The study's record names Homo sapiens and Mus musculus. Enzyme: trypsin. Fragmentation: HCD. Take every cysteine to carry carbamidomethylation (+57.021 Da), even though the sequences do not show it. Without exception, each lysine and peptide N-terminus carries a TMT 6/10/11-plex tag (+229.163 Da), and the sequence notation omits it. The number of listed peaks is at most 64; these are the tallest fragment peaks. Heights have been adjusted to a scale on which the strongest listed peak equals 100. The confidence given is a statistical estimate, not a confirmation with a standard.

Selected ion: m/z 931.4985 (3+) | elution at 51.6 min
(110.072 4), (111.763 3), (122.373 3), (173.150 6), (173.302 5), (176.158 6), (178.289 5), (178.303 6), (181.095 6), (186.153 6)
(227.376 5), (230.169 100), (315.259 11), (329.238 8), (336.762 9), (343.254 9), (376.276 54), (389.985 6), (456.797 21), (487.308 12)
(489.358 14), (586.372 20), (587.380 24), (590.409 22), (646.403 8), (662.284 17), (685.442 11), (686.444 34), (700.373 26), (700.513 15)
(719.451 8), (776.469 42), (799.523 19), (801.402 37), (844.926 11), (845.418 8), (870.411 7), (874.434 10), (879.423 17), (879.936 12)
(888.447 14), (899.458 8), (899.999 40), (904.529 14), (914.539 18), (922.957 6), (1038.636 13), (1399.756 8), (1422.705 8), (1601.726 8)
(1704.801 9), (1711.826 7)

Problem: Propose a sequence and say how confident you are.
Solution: IKPDENEDSDSSLQGETLK, probability 99%

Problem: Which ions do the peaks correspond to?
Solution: whole tag (230.169) | a1 (315.259) | b1 (343.254) | y1 (376.276) | b4++ (456.797) | y2 (489.358) | y3 (590.409) | b8++ (700.373) | b2 (700.513) | y4 (719.451) | y5 (776.469) | b10++ (801.402) | b11++ (844.926) | b12-H2O++ (879.423) | b12-NH3++ (879.936) | b12++ (888.447) | y6 (904.529) | b8 (1399.756)

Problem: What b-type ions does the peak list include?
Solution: b1, b2, b4, b8, b10, b11 and b12.

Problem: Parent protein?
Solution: HECT domain E3 ubiquitin protein ligase 4 (Hectd4, E9Q2E4, Mus musculus), residues 899 to 917.

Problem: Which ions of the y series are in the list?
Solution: y1, y2, y3, y4, y5 and y6.